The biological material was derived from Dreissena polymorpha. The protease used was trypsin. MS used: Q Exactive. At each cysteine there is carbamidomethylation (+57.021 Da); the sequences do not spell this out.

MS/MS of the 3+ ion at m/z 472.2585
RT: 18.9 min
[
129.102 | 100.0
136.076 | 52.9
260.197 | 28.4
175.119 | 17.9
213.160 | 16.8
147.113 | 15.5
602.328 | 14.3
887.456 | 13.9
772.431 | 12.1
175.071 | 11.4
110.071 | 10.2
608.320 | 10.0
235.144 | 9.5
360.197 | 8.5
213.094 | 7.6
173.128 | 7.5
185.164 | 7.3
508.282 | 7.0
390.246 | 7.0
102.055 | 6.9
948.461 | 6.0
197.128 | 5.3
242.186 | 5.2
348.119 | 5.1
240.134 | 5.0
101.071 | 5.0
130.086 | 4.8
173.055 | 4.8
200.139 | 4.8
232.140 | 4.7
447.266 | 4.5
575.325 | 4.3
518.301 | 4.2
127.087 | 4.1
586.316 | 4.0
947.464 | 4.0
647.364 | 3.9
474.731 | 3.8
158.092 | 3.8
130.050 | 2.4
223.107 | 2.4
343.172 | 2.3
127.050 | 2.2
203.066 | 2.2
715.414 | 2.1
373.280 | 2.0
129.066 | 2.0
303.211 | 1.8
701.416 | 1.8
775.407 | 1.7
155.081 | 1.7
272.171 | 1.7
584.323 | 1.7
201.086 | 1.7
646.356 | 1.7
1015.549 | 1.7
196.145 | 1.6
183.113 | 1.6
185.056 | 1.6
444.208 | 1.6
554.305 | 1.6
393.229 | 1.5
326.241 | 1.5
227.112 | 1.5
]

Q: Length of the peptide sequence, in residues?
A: 13 residues long.

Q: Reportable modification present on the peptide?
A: No modifications to list.

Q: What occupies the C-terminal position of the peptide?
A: R, arginine.

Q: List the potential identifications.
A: AKAEKDGLEIQGR (0.99)

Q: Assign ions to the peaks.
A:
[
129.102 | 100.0 ?
136.076 | 52.9 ?
260.197 | 28.4 ?
175.119 | 17.9 y1
213.160 | 16.8 ?
147.113 | 15.5 ?
602.328 | 14.3 y5
887.456 | 13.9 y8
772.431 | 12.1 y7
175.071 | 11.4 ?
110.071 | 10.2 ?
608.320 | 10.0 y11(2+)
235.144 | 9.5 ?
360.197 | 8.5 y3
213.094 | 7.6 ?
173.128 | 7.5 ?
185.164 | 7.3 ?
508.282 | 7.0 y9(2+)
390.246 | 7.0 ?
102.055 | 6.9 imm E
948.461 | 6.0 ?
197.128 | 5.3 ?
242.186 | 5.2 ?
348.119 | 5.1 ?
240.134 | 5.0 ?
101.071 | 5.0 imm Q
130.086 | 4.8 ?
173.055 | 4.8 ?
200.139 | 4.8 b2
232.140 | 4.7 y2
447.266 | 4.5 ?
575.325 | 4.3 ?
518.301 | 4.2 ?
127.087 | 4.1 b3-H2O(2+)
586.316 | 4.0 ?
947.464 | 4.0 ?
647.364 | 3.9 ?
474.731 | 3.8 ?
158.092 | 3.8 y1-NH3
130.050 | 2.4 ?
223.107 | 2.4 ?
343.172 | 2.3 y3-NH3
127.050 | 2.2 ?
203.066 | 2.2 ?
715.414 | 2.1 y6
373.280 | 2.0 ?
129.066 | 2.0 ?
303.211 | 1.8 ?
701.416 | 1.8 ?
775.407 | 1.7 ?
155.081 | 1.7 ?
272.171 | 1.7 ?
584.323 | 1.7 y5-H2O
201.086 | 1.7 ?
646.356 | 1.7 ?
1015.549 | 1.7 y9
196.145 | 1.6 ?
183.113 | 1.6 b2-NH3
185.056 | 1.6 ?
444.208 | 1.6 int. AEKD
554.305 | 1.6 ?
393.229 | 1.5 ?
326.241 | 1.5 ?
227.112 | 1.5 ?
]

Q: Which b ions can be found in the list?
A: b2.

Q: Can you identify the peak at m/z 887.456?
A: The ion y8 gives the peak at m/z 887.456; it corresponds to the last 8 residues (DGLEIQGR), charge 1+.

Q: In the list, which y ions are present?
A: y1, y2, y3, y5, y6, y7, y8, y9 and y11.

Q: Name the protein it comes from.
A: RRM domain-containing protein (DPMN_035063, A0A9D4M8J5), residues 236 to 248; the same sequence is also encoded elsewhere (other genes: 1).